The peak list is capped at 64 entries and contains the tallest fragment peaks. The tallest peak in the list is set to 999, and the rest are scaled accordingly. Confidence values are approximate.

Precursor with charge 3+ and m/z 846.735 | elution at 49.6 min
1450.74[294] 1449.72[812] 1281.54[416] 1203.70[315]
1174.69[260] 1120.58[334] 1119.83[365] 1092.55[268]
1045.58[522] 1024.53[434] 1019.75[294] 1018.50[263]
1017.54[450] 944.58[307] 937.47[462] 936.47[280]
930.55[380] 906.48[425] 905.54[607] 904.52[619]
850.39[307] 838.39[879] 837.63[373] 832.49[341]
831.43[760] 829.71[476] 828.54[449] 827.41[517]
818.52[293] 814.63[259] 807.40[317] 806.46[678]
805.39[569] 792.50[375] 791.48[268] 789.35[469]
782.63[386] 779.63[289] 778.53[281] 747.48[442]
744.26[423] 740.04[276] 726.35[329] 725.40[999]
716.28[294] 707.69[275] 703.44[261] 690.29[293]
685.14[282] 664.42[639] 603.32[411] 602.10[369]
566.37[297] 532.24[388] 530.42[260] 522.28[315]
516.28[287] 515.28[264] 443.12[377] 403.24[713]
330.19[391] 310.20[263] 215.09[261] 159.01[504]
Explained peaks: 522.28 = y5+ | 664.42 = y7+ +AA | 850.39 = y9+ +SV | 937.47 = y10+ +S | 1024.53 = y11+ +S | 1281.54 = y14+ +GEA | 1449.72 = y16+ +PA | 725.40 = y16++ | 215.09 = b2+ +(ac)-AT | 443.12 = b4+ +LD | 530.42 = b5+ +S | 744.26 = b7+ +DV | 310.20 = b3-H2O+ | 827.41 = b8-H2O+ | 792.50 = b16-H2O++ | 716.28 = y16-H2O++ or a7+ | 1450.74 = y16+ iso1
Rank 1: (ac)-ATLDSDVTMIPAGEASSSVAASSSNK
Estimated probability: 90%
Theoretical neutral mass: 2537.1803 Da; Share of listed intensity explained: 29%; Bond coverage: 11 of 25; Order not shown by the fragments: A1-T2, L3-D4, D6-V7, T8-I10, P11-A12, G13-A15, S18-V19, S22-K26

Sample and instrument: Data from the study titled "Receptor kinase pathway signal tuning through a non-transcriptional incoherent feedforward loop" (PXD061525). Sample from Arabidopsis thaliana. The sample: treatment: CLE45 peptide; material: roots; dose: 20 nM; time: 3 h treatment; extract: anti-GFP immunoprecipitate, gel lane 15-250 kDa. The digestion used trypsin. Mass spectrometer used: Orbitrap Fusion. Fragment masses are of low resolution, good to about 0.5 m/z.